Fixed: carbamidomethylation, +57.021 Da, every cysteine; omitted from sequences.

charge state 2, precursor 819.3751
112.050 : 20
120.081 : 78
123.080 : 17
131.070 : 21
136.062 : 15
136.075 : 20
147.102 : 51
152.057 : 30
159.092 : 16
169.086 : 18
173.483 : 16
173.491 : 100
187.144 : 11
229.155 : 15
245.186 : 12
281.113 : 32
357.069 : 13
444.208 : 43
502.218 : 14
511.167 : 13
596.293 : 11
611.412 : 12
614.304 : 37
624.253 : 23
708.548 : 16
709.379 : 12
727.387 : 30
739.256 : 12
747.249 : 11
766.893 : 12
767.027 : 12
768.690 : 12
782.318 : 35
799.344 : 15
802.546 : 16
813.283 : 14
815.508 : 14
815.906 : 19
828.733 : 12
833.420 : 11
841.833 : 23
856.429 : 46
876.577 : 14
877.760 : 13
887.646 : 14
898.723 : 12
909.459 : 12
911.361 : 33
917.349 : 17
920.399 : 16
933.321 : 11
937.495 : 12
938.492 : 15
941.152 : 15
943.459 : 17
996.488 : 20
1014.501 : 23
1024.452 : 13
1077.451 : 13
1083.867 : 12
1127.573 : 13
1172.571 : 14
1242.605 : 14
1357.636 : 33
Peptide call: ELEELLESALDDFD - 0.99
PTMs: none
Molecular formula: C71H108N14O30
Theoretical neutral mass: 1636.7356 Da
Precursor mass error: +0.0 ppm
Intensity explained: 37%
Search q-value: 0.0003
From protein: Peroxisomal biogenesis factor 19 (PEX19, P40855)
Taxon: Homo sapiens
Precursor neutral mass: 1636.736 Da
Specificity: one end was not made by the enzyme
Marked peaks:
mz,ion
120.081,Imm-F
281.113,y2
511.167,y4
596.293,b5-H2O
614.304,b5
624.253,y5
709.379,b6-H2O
727.387,b6
782.318,y7
856.429,b7
911.361,y8
943.459,b8
996.488,b9-H2O
1014.501,b9
1024.452,y9
1127.573,b10
1242.605,b11
1357.636,b12

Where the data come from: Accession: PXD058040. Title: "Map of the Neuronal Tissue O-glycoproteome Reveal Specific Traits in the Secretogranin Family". The sample was obtained from Homo sapiens. Experimental condition: strain: SH-SY5Y; material: conditioned culture medium (secretome); genotype: wild type; medium: serum-free RPMI. The proteins underwent trypsin digestion. Mass spectrometer Orbitrap Fusion, fragmentation HCD.